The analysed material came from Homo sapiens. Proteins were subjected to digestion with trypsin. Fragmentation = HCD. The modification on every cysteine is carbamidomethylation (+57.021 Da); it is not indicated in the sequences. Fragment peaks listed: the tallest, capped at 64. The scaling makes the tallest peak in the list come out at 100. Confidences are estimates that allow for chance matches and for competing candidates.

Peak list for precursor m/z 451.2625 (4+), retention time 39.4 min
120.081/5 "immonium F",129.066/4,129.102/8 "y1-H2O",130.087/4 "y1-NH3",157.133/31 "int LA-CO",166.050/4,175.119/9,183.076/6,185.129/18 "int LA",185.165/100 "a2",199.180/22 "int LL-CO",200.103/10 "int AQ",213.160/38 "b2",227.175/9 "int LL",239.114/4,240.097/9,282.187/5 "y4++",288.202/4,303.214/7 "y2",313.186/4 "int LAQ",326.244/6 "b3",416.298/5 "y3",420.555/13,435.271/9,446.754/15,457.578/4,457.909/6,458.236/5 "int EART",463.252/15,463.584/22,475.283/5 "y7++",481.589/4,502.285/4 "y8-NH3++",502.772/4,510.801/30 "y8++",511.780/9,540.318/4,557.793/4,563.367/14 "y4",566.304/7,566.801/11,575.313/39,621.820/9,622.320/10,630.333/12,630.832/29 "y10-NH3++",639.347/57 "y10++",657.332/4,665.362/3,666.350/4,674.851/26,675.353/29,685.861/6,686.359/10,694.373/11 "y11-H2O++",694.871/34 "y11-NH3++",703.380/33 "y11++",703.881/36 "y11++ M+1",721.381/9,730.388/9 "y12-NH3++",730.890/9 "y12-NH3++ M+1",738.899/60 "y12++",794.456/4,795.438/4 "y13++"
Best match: VLLAQQEARTEFLRK
Certainty: secure
Molecular formula: C80H136N24O23; Monoisotopic mass: 1801.0210 Da; Precursor error: -0.1 ppm; Share of listed intensity explained: 65%; Backbone bonds with an ion: 9 of 14; Source protein: Leukocyte receptor cluster member 1 (LENG1, Q96BZ8); Organism: Homo sapiens; Precursor neutral mass: 1801.021 Da; Order not shown by the fragments: V1-L2, Q6-E7, R9-E11, R14-K15